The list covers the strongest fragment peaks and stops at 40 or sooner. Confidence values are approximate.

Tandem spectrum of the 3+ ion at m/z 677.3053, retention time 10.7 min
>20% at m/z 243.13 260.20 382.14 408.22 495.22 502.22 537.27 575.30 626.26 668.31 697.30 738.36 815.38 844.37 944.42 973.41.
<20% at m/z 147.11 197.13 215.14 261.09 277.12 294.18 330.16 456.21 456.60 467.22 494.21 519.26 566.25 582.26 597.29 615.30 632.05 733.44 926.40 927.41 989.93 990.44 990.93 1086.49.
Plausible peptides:
- DEHLMAFELEFMENFK, secure, 99%
Modified residues: none
Elemental formula: C92H132N20O28S2
Monoisotopic mass: 2028.8961 Da
Precursor mass error: -1.0 ppm
Explained intensity: 70%
Precursor neutral mass: 2028.894 Da
Peaks accounted for: 147.11 is y1, 215.14 is internal EL-CO, 243.13 is internal EL, 261.09 is internal ME, 277.12 is internal FE, 294.18 is y2, 382.14 is b3, 408.22 is y3, 495.22 is b4, 519.26 is y4-H2O, 537.27 is y4, 626.26 is b5, 668.31 is y5, 697.30 is b6, 815.38 is y6, 844.37 is b7, 926.40 is y7-H2O, 944.42 is y7, 973.41 is b8, 1086.49 is b9

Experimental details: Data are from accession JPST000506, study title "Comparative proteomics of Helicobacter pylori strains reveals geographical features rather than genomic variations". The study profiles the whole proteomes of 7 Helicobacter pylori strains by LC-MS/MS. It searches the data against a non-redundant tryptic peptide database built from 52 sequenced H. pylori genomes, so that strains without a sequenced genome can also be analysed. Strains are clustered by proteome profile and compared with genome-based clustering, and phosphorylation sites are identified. The sample: organism: Helicobacter pylori. Proteins were cut into peptides with trypsin.